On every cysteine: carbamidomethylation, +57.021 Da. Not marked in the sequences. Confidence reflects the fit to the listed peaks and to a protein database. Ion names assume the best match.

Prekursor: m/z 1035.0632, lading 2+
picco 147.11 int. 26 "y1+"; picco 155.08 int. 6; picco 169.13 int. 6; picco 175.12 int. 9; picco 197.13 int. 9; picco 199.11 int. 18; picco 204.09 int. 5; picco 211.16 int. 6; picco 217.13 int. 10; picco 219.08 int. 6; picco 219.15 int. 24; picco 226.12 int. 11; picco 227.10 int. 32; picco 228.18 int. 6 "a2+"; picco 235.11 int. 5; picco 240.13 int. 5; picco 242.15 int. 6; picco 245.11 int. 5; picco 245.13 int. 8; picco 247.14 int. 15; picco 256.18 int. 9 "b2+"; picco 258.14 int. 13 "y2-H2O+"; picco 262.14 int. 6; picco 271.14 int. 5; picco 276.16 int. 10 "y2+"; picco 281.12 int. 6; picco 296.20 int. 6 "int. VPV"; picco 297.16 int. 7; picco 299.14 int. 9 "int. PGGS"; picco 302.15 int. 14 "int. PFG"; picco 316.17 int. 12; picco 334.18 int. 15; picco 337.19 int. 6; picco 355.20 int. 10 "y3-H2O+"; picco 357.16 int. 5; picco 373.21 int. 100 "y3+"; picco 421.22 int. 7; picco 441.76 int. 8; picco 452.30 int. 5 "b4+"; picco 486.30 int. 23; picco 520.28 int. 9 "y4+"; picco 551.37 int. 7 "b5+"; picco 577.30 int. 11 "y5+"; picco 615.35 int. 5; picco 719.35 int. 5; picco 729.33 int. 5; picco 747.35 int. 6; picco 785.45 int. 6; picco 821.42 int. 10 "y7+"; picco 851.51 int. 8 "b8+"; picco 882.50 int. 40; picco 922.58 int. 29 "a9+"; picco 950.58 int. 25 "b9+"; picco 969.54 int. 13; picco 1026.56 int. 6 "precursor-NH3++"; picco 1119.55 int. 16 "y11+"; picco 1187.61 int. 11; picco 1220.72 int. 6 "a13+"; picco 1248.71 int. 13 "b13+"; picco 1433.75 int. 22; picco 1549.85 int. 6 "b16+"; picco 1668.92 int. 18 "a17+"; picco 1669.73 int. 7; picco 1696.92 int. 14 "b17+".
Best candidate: RVPVVSVNVPGGSPFGFPEK
Certainty: confident
Calculated mass: 2068.1106 Da; Error: +0.6 ppm; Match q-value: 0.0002; Observed mass: 2068.112 Da; Order taken from the database: R1-V2, P3-V4, S6-N8, P10-S13, P14-F15

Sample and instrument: The sample: organism: Vibrio anguillarum. Enzymatic digestion was performed using trypsin. MS2 spectra: HCD, acquired on Q Exactive.